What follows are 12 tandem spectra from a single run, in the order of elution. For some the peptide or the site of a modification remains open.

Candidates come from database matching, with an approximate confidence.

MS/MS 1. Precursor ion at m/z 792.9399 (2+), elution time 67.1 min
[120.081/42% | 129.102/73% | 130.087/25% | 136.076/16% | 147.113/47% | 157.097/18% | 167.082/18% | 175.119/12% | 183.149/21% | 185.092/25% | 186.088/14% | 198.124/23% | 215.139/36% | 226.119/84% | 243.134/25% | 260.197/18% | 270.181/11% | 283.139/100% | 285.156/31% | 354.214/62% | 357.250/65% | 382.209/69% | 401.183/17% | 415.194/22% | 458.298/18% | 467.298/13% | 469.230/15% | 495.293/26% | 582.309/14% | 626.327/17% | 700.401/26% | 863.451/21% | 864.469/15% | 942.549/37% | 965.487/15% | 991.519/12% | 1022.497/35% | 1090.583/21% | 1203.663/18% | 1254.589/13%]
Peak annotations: {"147.113": "y1 +K", "260.197": "y2 +L", "357.250": "y3 +P", "458.298": "y4 +T", "700.401": "y7 +GGQ", "991.519": "y9 +QY", "1090.583": "y10 +V", "1203.663": "y11 +I", "226.119": "b2 +PQ", "283.139": "b3 +G", "382.209": "b4 +V", "495.293": "b5 +I", "129.102": "y1-H2O", "130.087": "y1-NH3", "198.124": "a2", "354.214": "a4", "467.298": "a5", "157.097": "int(GV)", "186.088": "int(QG)", "270.181": "int(GVI)", "285.156": "int(QGV)", "136.076": "imm Y"}
Hits:
  PQGVIVQYGGQTPLK - near certain, 99%
Explained intensity: 66%
From protein: Carbamoyl phosphate synthase large chain (carB, B4F2U1)

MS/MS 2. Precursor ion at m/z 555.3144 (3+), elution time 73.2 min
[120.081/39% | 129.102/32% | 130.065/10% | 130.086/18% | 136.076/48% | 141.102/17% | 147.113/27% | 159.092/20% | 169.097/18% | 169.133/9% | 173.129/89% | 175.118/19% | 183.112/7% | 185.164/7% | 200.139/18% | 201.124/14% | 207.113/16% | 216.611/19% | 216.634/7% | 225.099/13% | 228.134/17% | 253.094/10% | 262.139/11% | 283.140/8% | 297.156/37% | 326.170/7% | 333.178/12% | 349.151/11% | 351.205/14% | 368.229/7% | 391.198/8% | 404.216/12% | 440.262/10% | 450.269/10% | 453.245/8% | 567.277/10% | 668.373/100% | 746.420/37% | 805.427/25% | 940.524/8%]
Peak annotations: {"147.113": "y1 +K", "351.205": "y3 +GF", "450.269": "y4 +V", "746.420": "y7 +PAQ", "440.262": "b4", "668.373": "b6 +ID", "805.427": "b7 +H", "129.102": "y1-H2O", "130.086": "y1-NH3", "297.156": "int(PAQ)", "453.245": "int(PAQVG)", "120.081": "imm F"}
Hits:
  (+26)-RGTVIDHIPAQVGFK - toss-up, 60%

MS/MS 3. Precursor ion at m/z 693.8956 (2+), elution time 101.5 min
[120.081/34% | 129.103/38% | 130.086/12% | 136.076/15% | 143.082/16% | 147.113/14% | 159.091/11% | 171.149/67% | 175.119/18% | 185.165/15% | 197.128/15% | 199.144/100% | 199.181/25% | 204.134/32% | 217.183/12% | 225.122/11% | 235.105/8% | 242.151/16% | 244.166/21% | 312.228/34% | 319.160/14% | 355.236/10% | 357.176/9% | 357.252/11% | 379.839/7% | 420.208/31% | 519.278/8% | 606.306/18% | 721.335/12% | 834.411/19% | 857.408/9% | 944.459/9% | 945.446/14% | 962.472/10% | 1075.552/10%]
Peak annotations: {"147.113": "y1 +K", "204.134": "y2 +G", "319.160": "y3 +D", "420.208": "y4 +T", "519.278": "y5 +V", "606.306": "y6 +S", "721.335": "y7 +D", "834.411": "y8 +L", "962.472": "y9 +Q", "1075.552": "y10 +I", "199.144": "b2 +VV", "312.228": "b3 +L", "129.103": "y1-H2O", "130.086": "y1-NH3", "944.459": "y9-H2O", "945.446": "y9-NH3", "171.149": "a2", "242.151": "int(IQ)", "355.236": "int(LIQ)", "357.176": "int(QLD)"}
Hits:
  VVLIQLDSVTDGK - near certain, 99%
Explained intensity: 68%
From protein: Periplasmic chaperone PpiD (ppiD, B4EU57)

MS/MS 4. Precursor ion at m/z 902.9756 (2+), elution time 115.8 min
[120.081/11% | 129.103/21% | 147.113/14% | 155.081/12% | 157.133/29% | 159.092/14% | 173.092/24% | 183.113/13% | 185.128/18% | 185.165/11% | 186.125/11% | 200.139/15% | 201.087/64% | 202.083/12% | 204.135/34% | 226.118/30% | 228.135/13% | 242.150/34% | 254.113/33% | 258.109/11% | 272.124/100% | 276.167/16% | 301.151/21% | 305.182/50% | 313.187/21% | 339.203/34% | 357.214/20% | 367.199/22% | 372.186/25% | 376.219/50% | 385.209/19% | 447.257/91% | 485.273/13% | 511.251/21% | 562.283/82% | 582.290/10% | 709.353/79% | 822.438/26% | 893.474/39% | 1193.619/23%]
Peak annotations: {"147.113": "y1 +K", "204.135": "y2 +G", "305.182": "y3 +T", "376.219": "y4 +A", "447.257": "y5 +A", "562.283": "y6 +N(deam)", "709.353": "y7 +F", "822.438": "y8 +I", "893.474": "y9 +A", "1193.619": "y12 +SNV", "201.087": "b2 +EA", "272.124": "b3 +A", "385.209": "b4 +I", "129.103": "y1-H2O", "186.125": "y2-H2O", "254.113": "b3-H2O", "367.199": "b4-H2O", "173.092": "a2", "357.214": "a4", "157.133": "int(AI-CO)", "185.128": "int(AI)", "200.139": "int(QV-CO)", "202.083": "int(SN)", "228.135": "int(QV)", "242.150": "int(IQ)", "258.109": "int(N(deam)AA)", "301.151": "int(VSN)", "313.187": "int(AIQ)", "372.186": "int(SNVA)", "120.081": "imm F"}
Hits:
  EAAIQVSNVAIFN(deam)AATGK - near certain, 99%
Explained intensity: 85%
From protein: Large ribosomal subunit protein uL24 (rplX, B4F1J5)

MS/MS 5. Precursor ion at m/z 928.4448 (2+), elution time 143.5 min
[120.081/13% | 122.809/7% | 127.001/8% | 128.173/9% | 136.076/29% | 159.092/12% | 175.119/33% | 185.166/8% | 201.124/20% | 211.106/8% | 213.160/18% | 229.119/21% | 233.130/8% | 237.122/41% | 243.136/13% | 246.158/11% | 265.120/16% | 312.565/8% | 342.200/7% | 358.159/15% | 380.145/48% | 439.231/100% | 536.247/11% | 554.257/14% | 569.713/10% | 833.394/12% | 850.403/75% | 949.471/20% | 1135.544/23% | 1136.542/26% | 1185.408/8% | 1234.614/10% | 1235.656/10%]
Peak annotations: {"175.119": "y1 +R", "439.231": "y3 +TY", "554.257": "y4 +N(deam)", "850.403": "y7 +PAQ", "949.471": "y8 +V", "1135.544": "y9 +W", "1234.614": "y10 +V", "265.120": "b2 +TY", "380.145": "b3 +D", "536.247": "y4-H2O", "237.122": "a2", "201.124": "int(DL-CO)", "229.119": "int(DL)", "342.200": "int(LEV)", "358.159": "int(DLE)", "136.076": "imm Y", "159.092": "imm W", "1136.542": "y9 isotope"}
Hits:
  TYDLEVWVPAQN(deam)TYR - near certain, 99%
Explained intensity: 78%
From protein: Serine--tRNA ligase (serS, B4EV93)

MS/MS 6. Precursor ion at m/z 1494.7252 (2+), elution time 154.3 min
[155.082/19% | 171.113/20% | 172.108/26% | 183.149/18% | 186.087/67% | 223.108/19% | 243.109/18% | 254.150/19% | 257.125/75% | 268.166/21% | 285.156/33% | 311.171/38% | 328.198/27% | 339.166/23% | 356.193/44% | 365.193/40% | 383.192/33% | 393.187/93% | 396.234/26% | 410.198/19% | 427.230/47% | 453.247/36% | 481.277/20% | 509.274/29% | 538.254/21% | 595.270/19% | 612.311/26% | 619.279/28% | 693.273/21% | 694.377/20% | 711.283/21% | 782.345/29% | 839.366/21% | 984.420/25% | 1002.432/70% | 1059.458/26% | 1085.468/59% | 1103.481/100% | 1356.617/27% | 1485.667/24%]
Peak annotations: {"223.108": "y2 +GF", "393.187": "b4", "619.279": "b6 +PE", "782.345": "b7 +Y", "839.366": "b8 +G", "1002.432": "b9 +Y", "1103.481": "b10 +T", "1356.617": "b13 +PGV", "1485.667": "b14 +E", "984.420": "b9-H2O", "1085.468": "b10-H2O", "171.113": "a2", "365.193": "a4", "243.109": "int(GQG)", "254.150": "int(PGV)", "257.125": "int(ANA)", "268.166": "int(GPL)", "285.156": "int(NAV)", "356.193": "int(LGQG)", "383.192": "int(PGVE)", "453.247": "int(PLGQG)"}
Hits:
  TPGHPEYGYTPGVETTTGPLGQGIANAVGF - very likely, 90%
Explained intensity: 62%
From protein: Transketolase (tktA, B4EUH6)
Peptide ends: one end was not made by the enzyme

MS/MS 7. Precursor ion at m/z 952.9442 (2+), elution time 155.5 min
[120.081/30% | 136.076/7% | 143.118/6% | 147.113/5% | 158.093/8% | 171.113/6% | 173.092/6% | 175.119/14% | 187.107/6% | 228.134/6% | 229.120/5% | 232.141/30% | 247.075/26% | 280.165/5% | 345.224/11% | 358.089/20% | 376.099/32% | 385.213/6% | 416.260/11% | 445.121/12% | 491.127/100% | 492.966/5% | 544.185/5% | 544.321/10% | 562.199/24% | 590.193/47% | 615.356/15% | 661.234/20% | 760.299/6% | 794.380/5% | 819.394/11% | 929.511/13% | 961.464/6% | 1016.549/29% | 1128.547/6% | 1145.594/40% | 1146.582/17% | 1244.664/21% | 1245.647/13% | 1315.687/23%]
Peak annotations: {"175.119": "y1 +R", "232.141": "y2 +G", "345.224": "y3 +I", "416.260": "y4 +A", "544.321": "y5 +Q", "615.356": "y6 +A", "929.511": "y9 +SNL", "1016.549": "y10 +S", "1145.594": "y11 +E", "1244.664": "y12 +V", "1315.687": "y13 +A", "376.099": "b3 +C(pyrocam)TM", "491.127": "b4 +D", "590.193": "b5 +V", "661.234": "b6 +A", "760.299": "b7 +V", "158.093": "y1-NH3", "358.089": "b3-H2O", "562.199": "a5", "143.118": "int(VA-CO)", "171.113": "int(VA)", "228.134": "int(NL)", "229.120": "int(VE)", "247.075": "int(MD)"}
Hits:
  C(pyrocam)TMDVAVESSNLAQAIGR - likely, 70%

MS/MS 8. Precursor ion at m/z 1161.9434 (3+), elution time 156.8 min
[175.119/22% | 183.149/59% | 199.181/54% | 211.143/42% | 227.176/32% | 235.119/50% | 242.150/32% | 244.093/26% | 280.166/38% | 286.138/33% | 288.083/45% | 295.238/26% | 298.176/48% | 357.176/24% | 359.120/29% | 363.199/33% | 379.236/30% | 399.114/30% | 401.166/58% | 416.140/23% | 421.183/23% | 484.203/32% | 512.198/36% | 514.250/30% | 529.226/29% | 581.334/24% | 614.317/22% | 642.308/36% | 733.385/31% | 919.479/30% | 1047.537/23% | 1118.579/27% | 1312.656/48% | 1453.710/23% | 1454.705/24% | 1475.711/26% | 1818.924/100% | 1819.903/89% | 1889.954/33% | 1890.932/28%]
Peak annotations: {"175.119": "y1 +R", "363.199": "y3 +TS", "733.385": "y6 +QLE", "919.479": "y8 +SV", "1047.537": "y9 +Q", "1118.579": "y10 +A", "1312.656": "y12 +GH", "1475.711": "y13 +Y", "1818.924": "y16 +PVF", "1889.954": "y17 +A", "227.176": "b2 +IL", "642.308": "b6", "199.181": "a2", "614.317": "a6", "280.166": "int(PIS-H2O)", "286.138": "int(DGL)", "288.083": "int(DDG)", "298.176": "int(PIS)", "357.176": "int(LQD)", "359.120": "int(QDD)", "401.166": "int(DDGL)", "416.140": "int(QDDG)"}
Hits:
  ILQDDGLPISVTTLQAPVFYGHAQSVQLETSR - very likely, 90%
Explained intensity: 56%
From protein: Aspartate-semialdehyde dehydrogenase (usg, B4EZF8)

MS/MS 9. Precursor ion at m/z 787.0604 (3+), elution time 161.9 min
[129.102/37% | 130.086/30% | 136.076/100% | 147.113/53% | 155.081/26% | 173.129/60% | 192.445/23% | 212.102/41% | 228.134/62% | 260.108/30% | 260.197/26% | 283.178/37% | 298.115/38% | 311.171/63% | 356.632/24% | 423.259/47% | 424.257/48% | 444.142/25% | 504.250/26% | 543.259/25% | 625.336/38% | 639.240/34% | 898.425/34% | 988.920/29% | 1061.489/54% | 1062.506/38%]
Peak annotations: {"147.113": "y1 +K", "260.197": "y2 +I", "423.259": "y3 +Y", "898.425": "y7", "1061.489": "y8 +Y", "228.134": "b2 +IN", "625.336": "b7", "129.102": "y1-H2O", "130.086": "y1-NH3", "155.081": "int(PG)", "212.102": "int(PGG)", "260.108": "int(MQ)", "311.171": "int(PGGV)", "424.257": "int(PGGVI)", "136.076": "imm Y"}
Hits:
  INSPGGVITAGMSIYDTMQYIK - very likely, 90%
Explained intensity: 66%
From protein: ATP-dependent Clp protease proteolytic subunit (clpP, B4EU53)
Peptide ends: one end was not made by the enzyme

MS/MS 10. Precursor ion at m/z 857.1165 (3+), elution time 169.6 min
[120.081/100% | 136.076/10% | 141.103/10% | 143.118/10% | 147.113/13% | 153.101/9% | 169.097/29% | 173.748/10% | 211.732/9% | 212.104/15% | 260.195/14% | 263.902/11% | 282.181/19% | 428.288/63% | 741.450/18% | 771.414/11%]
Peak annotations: {"147.113": "y1 +K", "260.195": "y2 +I", "428.288": "y4 +PA", "741.450": "y7 +AEL", "169.097": "b2 +AP", "771.414": "b8-H2O", "141.103": "a2", "212.104": "int(PN)", "282.181": "int(LPA)", "120.081": "imm F", "136.076": "imm Y"}
Hits:
  APFLSSVSPNFFGINSYAELPAIK - toss-up, 60%

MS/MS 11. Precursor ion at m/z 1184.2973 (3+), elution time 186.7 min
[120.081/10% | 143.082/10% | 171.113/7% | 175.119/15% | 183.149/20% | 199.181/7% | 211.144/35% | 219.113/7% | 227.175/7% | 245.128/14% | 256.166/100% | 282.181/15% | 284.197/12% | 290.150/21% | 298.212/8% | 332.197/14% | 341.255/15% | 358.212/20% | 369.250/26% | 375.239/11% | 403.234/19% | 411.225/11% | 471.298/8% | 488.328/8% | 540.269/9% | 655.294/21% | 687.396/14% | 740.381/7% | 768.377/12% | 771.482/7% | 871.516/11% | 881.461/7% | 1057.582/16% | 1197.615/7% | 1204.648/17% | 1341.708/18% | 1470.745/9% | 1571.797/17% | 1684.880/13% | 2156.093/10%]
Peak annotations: {"175.119": "y1 +R", "687.396": "y5", "871.516": "y7 +AI", "1057.582": "y9 +GE", "1204.648": "y10 +F", "1341.708": "y11 +H", "1470.745": "y12 +E", "1571.797": "y13 +T", "1684.880": "y14 +I", "143.082": "b2 +AA", "256.166": "b3 +L", "369.250": "b4 +L", "341.255": "a4", "183.149": "int(PL-CO)", "199.181": "int(LL-CO)", "211.144": "int(PL)", "227.175": "int(LL)", "245.128": "int(FP)", "282.181": "int(PLA)", "298.212": "int(ALL)", "358.212": "int(LFP)", "411.225": "int(PLAE)", "471.298": "int(LLFP)", "540.269": "int(PLAEE)", "655.294": "int(PLAEED)", "120.081": "imm F"}
Hits:
  AALLFPLAEEDLINQEVITEHFGEAIWNLVR - very likely, 90%
Explained intensity: 76%
From protein: GTP pyrophosphokinase (relA, B4EUF3)

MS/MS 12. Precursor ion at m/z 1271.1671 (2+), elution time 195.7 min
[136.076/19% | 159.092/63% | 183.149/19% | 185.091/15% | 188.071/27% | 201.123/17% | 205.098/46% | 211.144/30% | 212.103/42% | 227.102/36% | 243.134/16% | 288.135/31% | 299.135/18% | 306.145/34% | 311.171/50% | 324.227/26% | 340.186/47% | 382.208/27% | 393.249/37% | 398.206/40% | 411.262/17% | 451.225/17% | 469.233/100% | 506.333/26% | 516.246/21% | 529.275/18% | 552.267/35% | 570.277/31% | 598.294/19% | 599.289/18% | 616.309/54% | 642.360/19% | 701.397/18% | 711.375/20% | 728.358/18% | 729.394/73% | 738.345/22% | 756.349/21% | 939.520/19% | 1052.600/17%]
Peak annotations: {"205.098": "y1 +W", "306.145": "y2 +T", "185.091": "b2 +SP", "299.135": "b3 +N", "398.206": "b4 +V", "469.233": "b5 +A", "616.309": "b6 +F", "729.394": "b7 +L", "939.520": "b9 +PL", "1052.600": "b10 +I", "288.135": "y2-H2O", "516.246": "y4-H2O", "451.225": "b5-H2O", "598.294": "b6-H2O", "599.289": "b6-NH3", "711.375": "b7-H2O", "701.397": "a7", "183.149": "int(LP-CO)", "201.123": "int(IS)", "211.144": "int(LP)", "212.103": "int(PN)", "227.102": "int(PE)", "243.134": "int(EL)", "311.171": "int(PNV)", "324.227": "int(LPL)", "340.186": "int(IPE)", "382.208": "int(PNVA)", "411.262": "int(PLIS)", "529.275": "int(PNVAF)", "570.277": "int(PELET)", "642.360": "int(PNVAFL)", "159.092": "imm W"}
Hits:
  SPNVAFLPLISIPELETWVETW - very likely, 90%
Explained intensity: 83%
From protein: ribonucleoside-diphosphate reductase (nrdB, B4EZ32)
Peptide ends: one end was not made by the enzyme

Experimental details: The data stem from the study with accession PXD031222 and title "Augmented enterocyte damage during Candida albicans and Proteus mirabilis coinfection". The study covers Candida albicans and Proteus mirabilis HI4320. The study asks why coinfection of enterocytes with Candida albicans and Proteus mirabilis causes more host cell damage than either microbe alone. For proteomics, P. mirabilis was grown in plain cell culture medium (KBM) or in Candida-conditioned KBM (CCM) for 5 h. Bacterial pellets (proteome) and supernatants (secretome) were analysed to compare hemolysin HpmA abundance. Sample conditions: strain: HI4320; medium: KBM cell culture medium; treatment: none (unconditioned medium); time: 5 h. Protease for the digest: trypsin. These spectra were measured on Q Exactive HF.